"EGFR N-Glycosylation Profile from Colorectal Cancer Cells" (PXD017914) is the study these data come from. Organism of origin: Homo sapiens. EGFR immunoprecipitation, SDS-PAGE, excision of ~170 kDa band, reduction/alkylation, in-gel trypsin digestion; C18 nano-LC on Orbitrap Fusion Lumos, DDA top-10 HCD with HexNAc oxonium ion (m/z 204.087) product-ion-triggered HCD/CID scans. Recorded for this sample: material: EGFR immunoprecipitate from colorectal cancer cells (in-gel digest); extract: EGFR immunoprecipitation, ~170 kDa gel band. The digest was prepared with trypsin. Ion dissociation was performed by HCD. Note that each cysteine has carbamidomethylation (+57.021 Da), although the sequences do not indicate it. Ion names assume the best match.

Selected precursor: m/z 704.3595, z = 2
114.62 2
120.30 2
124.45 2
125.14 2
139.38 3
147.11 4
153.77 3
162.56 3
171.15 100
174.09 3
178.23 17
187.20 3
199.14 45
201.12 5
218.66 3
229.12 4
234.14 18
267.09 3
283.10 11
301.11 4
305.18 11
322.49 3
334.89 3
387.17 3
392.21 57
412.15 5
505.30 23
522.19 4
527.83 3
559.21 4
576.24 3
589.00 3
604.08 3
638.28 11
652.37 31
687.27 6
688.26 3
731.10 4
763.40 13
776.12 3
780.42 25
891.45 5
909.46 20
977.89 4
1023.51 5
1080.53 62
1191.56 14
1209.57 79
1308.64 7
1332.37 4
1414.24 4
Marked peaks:
y_1	147.11
y_2	234.14
y_3	305.18
y_4	392.21
y_5	505.30
y_6	652.37
y_7	780.42
y_8	909.46
y_9	1023.51
y_10	1080.53
y_11	1209.57
y_12	1308.64
b_2	199.14
y_7-NH3	763.40
y_8-H2O	891.45
y_11-H2O	1191.56
a_2	171.15
int IS	201.12
int VE	229.12
int EGN-H2O	283.10
int EGN	301.11
Peptide: VVEGNEQFISASK (0.99)
Chemical formula: C61H98N16O22
Mass error: +0.2 ppm
Intensity explained: 82%
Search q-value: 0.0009
Source protein: Serine protease 1 (PRSS1, P00760)
Protein positions: 80-92
Precursor neutral mass: 1406.704 Da